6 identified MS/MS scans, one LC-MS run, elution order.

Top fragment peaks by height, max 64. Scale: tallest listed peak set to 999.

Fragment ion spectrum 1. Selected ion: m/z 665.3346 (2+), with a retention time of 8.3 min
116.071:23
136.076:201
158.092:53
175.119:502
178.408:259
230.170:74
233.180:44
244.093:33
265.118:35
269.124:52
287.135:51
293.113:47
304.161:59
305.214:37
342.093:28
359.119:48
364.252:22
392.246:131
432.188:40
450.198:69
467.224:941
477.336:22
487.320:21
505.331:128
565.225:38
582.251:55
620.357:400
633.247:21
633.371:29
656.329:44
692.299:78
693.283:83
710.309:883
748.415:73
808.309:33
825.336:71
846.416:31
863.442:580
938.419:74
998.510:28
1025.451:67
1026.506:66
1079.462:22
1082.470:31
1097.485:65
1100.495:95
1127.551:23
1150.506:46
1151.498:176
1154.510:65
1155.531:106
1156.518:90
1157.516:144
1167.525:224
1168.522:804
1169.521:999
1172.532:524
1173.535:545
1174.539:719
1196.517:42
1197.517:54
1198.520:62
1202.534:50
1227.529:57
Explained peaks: 175.119 y1 | 304.161 y2 | 467.224 y3 | 582.251 y4 | 710.309 y5 | 825.336 y6 | 938.419 y7 | 392.246 b1 | 505.331 b2 | 620.357 b3 | 748.415 b4 | 863.442 b5 | 1026.506 b6 | 158.092 y1-NH3 | 287.135 y2-NH3 | 450.198 y3-NH3 | 565.225 y4-NH3 | 692.299 y5-H2O | 693.283 y5-NH3 | 808.309 y6-NH3 | 487.320 b2-H2O | 846.416 b5-NH3 | 364.252 a1 | 477.336 a2 | 998.510 a6 | 656.329 p-H2O++ | 244.093 internal-DQ | 265.118 internal-YE-CO | 293.113 internal-YE | 359.119 internal-DQD | 136.076 imm. Y | 305.214 intact tag
Proposed peptide: (tmtpro)-SIDQDYER
How sure: 99%
Next best: none
Chemical formula: C50[13C]7H89N13[15N]2O21
Precursor mass error: +1.0 ppm
Matched intensity: 47%
Protein match: Tight junction protein 2 (TJP2, Q9UDY2)
Species: Homo sapiens

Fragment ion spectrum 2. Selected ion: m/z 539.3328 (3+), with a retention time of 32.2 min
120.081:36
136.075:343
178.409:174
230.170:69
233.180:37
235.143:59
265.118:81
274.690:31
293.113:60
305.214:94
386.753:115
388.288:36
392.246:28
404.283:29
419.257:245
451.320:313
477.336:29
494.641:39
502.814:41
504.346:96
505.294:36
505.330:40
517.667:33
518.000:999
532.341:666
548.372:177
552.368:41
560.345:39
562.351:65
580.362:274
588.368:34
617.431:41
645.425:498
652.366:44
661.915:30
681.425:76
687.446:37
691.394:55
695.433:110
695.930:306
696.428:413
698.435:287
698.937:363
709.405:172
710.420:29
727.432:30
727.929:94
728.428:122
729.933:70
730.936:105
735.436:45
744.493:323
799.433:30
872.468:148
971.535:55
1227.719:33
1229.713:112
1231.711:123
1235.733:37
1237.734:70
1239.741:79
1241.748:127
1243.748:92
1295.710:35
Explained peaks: 451.320 y1 | 548.372 y2 | 274.690 y2++ | 392.246 b1 | 505.330 b2 | 652.366 b3 | 799.433 b4 | 687.446 y3-NH3 | 588.368 b3-CH4SO | 735.436 b4-CH4SO | 477.336 a2 | 518.000 p-CH4SO+++ | 120.081 imm. F | 305.214 intact tag
Proposed peptide: (tmtpro)-SLM(ox)FIRPK(tmtpro)
How sure: 90%
Next best: none
Chemical formula: C62[13C]14H128N14[15N]4O17S
Precursor mass error: -0.7 ppm
Matched intensity: 23%
Protein match: Protein Jade-1 (JADE1, Q6IE81)
Species: Homo sapiens

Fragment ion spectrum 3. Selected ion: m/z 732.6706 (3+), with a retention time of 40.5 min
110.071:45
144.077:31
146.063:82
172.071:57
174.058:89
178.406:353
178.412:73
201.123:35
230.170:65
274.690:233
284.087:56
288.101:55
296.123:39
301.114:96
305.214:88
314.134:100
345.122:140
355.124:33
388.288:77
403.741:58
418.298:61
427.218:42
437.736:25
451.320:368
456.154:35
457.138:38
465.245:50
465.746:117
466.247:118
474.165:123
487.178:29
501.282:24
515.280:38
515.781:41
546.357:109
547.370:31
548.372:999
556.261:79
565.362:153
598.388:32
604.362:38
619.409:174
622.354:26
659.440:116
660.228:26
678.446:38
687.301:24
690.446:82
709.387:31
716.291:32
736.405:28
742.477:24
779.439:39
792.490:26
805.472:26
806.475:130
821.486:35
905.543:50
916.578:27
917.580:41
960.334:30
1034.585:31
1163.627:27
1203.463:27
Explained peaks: 451.320 y1 | 548.372 y2 | 274.690 y2++ | 619.409 y3 | 690.446 y4 | 821.486 y5 | 174.058 b1 | 288.101 b2 | 345.122 b3 | 474.165 b4 | 660.228 b6 | 456.154 b4-H2O | 457.138 b4-NH3 | 146.063 a1 | 144.077 internal-NG-CO | 172.071 internal-NG | 296.123 internal-PTD-H2O | 301.114 internal-NGE | 314.134 internal-PTD | 427.218 internal-PTDL | 556.261 internal-PTDLE | 687.301 internal-PTDLEM | 305.214 intact tag
Proposed peptide: (ac)-MNGEADC(cam)PTDLEMAAPK(tmtpro)
How sure: 99%
Next best: none
Chemical formula: C84[13C]7H147N21[15N]2O33S3
Precursor mass error: +1.4 ppm
Matched intensity: 56%
Protein match: Nucleolar transcription factor 1 (UBTF, P17480)
Species: Homo sapiens

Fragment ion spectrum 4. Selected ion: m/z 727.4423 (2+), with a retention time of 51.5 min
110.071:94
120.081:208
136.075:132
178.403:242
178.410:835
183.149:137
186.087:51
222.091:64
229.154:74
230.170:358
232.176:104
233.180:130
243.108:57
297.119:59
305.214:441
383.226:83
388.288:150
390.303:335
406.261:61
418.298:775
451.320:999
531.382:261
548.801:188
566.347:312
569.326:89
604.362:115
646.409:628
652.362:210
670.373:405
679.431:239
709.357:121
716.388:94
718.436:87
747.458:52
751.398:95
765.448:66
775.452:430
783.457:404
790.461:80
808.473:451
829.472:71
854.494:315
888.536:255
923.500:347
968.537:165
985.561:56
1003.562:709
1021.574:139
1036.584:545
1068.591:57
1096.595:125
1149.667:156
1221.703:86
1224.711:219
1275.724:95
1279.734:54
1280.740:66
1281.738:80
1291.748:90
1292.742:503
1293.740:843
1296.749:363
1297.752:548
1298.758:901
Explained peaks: 451.320 y1 | 566.347 y2 | 679.431 y3 | 808.473 y4 | 923.500 y5 | 1036.584 y6 | 418.298 b1 | 531.382 b2 | 646.409 b3 | 775.452 b4 | 888.536 b5 | 1003.562 b6 | 790.461 y4-H2O | 985.561 b6-H2O | 390.303 a1 | 747.458 a4 | 718.436 p-H2O++ | 305.214 intact tag
Proposed peptide: (tmtpro)-ILDELDK(tmtpro)
How sure: 99%
Next best: none
Chemical formula: C53[13C]14H114N10[15N]4O20
Precursor mass error: +1.1 ppm
Matched intensity: 42%
Protein match: RNA polymerase II-associated protein 3 (RPAP3, Q9H6T3)
Species: Homo sapiens

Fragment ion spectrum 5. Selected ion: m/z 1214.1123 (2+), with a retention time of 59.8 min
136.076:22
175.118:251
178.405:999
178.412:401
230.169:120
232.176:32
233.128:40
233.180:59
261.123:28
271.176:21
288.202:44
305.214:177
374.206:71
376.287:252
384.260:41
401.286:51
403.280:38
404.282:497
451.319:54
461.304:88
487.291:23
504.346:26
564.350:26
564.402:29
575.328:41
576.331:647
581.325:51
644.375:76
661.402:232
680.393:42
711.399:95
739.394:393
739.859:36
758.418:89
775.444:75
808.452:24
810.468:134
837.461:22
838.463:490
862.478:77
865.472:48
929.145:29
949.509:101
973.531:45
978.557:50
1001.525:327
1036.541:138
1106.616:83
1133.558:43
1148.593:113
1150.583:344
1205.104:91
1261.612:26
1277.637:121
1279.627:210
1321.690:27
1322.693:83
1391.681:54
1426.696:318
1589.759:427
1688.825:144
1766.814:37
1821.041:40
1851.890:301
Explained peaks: 175.118 y1 | 288.202 y2 | 401.286 y3 | 564.350 y4 | 661.402 y5 | 775.444 y6 | 862.478 y7 | 949.509 y8 | 1036.541 y9 | 1150.583 y10 | 1279.627 y11 | 1426.696 y12 | 1589.759 y13 | 1688.825 y14 | 1851.890 y15 | 404.282 b1 | 461.304 b2 | 576.331 b3 | 739.394 b4 | 838.463 b5 | 1001.525 b6 | 1148.593 b7 | 1277.637 b8 | 1391.681 b9 | 1766.814 b13 | 271.176 y2-NH3 | 384.260 y3-NH3 | 644.375 y5-NH3 | 758.418 y6-NH3 | 1133.558 y10-NH3 | 1261.612 y11-H2O | 376.287 a1 | 711.399 a4 | 810.468 a5 | 973.531 a6 | 1205.104 p-H2O++ | 233.128 internal-PY-CO | 261.123 internal-PY | 374.206 internal-PYL | 487.291 internal-PYLI | 136.076 imm. Y | 305.214 intact tag
Proposed peptide: (tmtpro)-VGDYVYFENSSSNPYLIR
How sure: 99%
Next best: none
Chemical formula: C105[13C]7H164N24[15N]2O34
Precursor mass error: +0.9 ppm
Matched intensity: 74%
Further peaks fit a co-eluting peptide: (tmtpro)-FEVQGLQPNGEEMTLK(tmtpro) (2+), giving 451.319 y1 | 564.402 y2 | 581.325 b2 | 680.393 b3 | 808.452 b4 | 865.472 b5 | 978.557 b6 | 1106.616 b7 | 1322.693 y9

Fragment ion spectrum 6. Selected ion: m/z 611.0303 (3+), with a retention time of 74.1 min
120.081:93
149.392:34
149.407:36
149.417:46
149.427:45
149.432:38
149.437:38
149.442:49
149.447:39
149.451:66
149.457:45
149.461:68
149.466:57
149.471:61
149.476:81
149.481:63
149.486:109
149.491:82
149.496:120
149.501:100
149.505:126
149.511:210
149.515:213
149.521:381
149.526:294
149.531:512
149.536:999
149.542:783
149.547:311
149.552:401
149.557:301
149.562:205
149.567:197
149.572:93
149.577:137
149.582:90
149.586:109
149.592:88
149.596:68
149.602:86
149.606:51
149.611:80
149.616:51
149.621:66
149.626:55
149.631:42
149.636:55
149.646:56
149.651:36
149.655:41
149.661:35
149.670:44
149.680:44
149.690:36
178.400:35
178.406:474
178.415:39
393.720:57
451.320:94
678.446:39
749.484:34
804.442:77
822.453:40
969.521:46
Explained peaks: 451.320 y1 | 678.446 y3 | 749.484 y4 | 822.453 b5 | 969.521 b6 | 804.442 b5-H2O | 120.081 imm. F
Proposed peptide: (tmtpro)-IDTTSFLANLK(tmtpro)
How sure: 90%
Next best: none
Chemical formula: C71[13C]14H141N15[15N]4O24
Precursor mass error: -3.1 ppm
Matched intensity: 5%
Protein match: Outer kinetochore KNL1 complex subunit KNL1 (KNL1, Q8NG31)
Species: Homo sapiens

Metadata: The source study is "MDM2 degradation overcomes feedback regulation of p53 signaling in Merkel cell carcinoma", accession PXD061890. The sample was sourced from Homo sapiens. The study tests whether degrading MDM2 (KTX-049, KT-253) activates p53 more potently than inhibiting it (DS-3032) in Merkel cell carcinoma. In this dataset, virus-positive MCC cell lines MKL-1 and WaGa were treated in triplicate with DMSO, KTX-049 or DS-3032 for 1 or 24 h. Their proteomes were profiled by TMT multiplexing, with each run being one fraction of a cell-line plex. Protease for the digest: trypsin. Run on Orbitrap Fusion Lumos, fragmented with HCD.